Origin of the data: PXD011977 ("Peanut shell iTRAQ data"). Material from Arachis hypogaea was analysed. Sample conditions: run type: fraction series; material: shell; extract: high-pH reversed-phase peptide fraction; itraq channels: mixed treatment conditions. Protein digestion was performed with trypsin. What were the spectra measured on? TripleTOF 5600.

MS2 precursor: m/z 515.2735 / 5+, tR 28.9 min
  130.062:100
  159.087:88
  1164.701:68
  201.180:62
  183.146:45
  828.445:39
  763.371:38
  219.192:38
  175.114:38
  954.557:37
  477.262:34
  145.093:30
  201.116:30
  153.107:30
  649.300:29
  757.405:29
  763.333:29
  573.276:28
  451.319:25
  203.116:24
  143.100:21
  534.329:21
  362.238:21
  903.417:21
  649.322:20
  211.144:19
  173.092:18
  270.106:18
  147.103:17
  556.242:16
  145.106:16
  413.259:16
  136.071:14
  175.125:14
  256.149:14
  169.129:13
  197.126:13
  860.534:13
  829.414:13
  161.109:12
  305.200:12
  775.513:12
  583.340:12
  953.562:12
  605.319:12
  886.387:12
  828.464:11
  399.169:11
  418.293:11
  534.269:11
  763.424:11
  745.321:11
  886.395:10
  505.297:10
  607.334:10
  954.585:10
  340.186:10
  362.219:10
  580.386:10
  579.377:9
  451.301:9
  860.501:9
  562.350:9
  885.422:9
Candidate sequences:
* (itraq8)-GDGDNWTADTAPIEAFK(itraq8)R 90%
PTMs: an iTRAQ 8-plex tag on the N-terminus and an iTRAQ 8-plex tag on K17
Molecular formula: C99[13C]14H174N30[15N]2O36
Explained intensity: 16%
Bonds covered: 7 of 17
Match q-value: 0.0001
Precursor neutral mass: 2571.331 Da
Peak assignments: 362.238 (b(1)) | 413.259 (y(4)++) | 477.262 (b(2)) | 534.329 (y(6)++) | 649.300 (b(4)) | 954.557 (y(5)) | 1164.701 (y(7))